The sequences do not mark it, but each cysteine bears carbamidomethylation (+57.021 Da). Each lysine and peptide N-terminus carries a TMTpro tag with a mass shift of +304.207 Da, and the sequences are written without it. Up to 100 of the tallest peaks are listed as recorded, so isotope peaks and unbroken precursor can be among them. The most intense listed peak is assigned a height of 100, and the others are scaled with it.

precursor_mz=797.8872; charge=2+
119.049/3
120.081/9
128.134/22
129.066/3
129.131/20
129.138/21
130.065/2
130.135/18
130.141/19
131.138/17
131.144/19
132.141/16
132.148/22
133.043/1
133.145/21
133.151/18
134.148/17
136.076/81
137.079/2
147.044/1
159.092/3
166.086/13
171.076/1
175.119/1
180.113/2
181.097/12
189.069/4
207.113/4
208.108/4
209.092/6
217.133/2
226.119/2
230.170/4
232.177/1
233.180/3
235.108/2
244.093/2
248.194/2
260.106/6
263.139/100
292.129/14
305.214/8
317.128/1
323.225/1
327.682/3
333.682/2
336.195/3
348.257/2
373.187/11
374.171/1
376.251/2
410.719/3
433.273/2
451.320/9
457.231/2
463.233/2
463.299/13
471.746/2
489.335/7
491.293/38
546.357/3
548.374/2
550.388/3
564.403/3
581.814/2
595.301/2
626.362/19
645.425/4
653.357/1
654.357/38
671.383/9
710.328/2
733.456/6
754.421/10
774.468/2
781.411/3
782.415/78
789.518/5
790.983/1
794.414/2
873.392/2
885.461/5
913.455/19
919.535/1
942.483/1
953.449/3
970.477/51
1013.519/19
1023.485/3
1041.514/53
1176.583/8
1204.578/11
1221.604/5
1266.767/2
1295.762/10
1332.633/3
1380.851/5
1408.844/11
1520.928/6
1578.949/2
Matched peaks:
166.086  y1 +F
263.139  y2 +P
491.293  b1 +W
654.357  b2 +Y
782.415  b3 +Q
913.455  b4 +M
970.477  b5 +G
1041.514  b6 +A
1204.578  b7 +Y
1332.633  b8 +Q
373.187  y3-H2O
374.171  y3-NH3
953.449  b5-NH3
463.299  a1
626.362  a2
754.421  a3
885.461  a4
942.483  a5
1013.519  a6
1176.583  a7
129.066  internal GA
189.069  internal MG
207.113  internal AY-CO
226.119  internal QP
235.108  internal AY
260.106  internal QM
292.129  internal YQ
317.128  internal QMG
120.081  imm F
136.076  imm Y
159.092  imm W
305.214  whole tag
128.134  reporter
129.131  reporter
129.138  reporter
130.135  reporter
130.141  reporter
131.138  reporter
131.144  reporter
132.141  reporter
132.148  reporter
133.145  reporter
133.151  reporter
134.148  reporter
137.079  imm Y iso1
Plausible peptides:
1. WYQMGAYQPF - 0.99
Modified residues: only the fixed ones | Theoretical neutral mass: 1593.7611 Da | Matched intensity: 82% | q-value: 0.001 | Measured neutral mass: 1593.760 Da | Residues whose order the peaks leave open: none

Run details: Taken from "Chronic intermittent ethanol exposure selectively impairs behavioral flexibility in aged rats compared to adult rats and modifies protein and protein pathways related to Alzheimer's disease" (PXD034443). The sample was sourced from Rattus norvegicus. Experimental condition: material: hippocampus; time: aged (70 weeks old at start); tmt mix: ethanol gavage and water gavage rats; fraction: 13. Protein cleavage by trypsin. The instrument used was Q Exactive HF.